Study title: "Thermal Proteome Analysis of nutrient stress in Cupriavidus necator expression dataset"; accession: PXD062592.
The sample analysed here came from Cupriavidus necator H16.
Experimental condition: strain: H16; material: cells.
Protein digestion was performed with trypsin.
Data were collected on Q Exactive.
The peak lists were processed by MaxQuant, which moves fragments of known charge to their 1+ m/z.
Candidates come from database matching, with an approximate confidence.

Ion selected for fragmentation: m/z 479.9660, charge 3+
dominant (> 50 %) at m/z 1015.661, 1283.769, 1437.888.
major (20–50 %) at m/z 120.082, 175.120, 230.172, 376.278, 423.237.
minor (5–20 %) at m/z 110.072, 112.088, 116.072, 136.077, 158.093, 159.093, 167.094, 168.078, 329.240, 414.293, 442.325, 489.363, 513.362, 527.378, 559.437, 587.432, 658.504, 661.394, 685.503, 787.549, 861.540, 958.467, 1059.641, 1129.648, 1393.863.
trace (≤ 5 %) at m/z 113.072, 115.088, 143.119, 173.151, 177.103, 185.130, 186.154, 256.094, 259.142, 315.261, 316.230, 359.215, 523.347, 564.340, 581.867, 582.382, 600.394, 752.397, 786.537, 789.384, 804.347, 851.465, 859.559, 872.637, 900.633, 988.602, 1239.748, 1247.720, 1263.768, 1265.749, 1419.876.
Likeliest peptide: [+229.1629]-K[+229.1629]VTIDFTR (0.99)
Elemental formula: C60[13C]8H114N14[15N]2O17
Calculated monoisotopic mass: 1436.8757 Da
Precursor mass error: +0.3 ppm
Backbone bonds with an ion: 7 of 7
Protein: Penicillin G acylase (H16_B2499, Q0JY93)
Species: Cupriavidus necator
Measured neutral mass: 1436.876 Da
Order not shown by the fragments: none
Peaks accounted for: parent 1437.888 | b5 1015.661 | whole tag 230.172 | y1 175.120 | imm. F 120.082 | y3 423.237 | imm. R-17 112.088 | b3 787.549 | a1 559.437 | b1 587.432 | y1-17 158.093 | a2 658.504 | y2-17 259.142 | y6 752.397 | y7 851.465 | b6^2 581.867 | b4 900.633 | a4 872.637 | b7 1263.768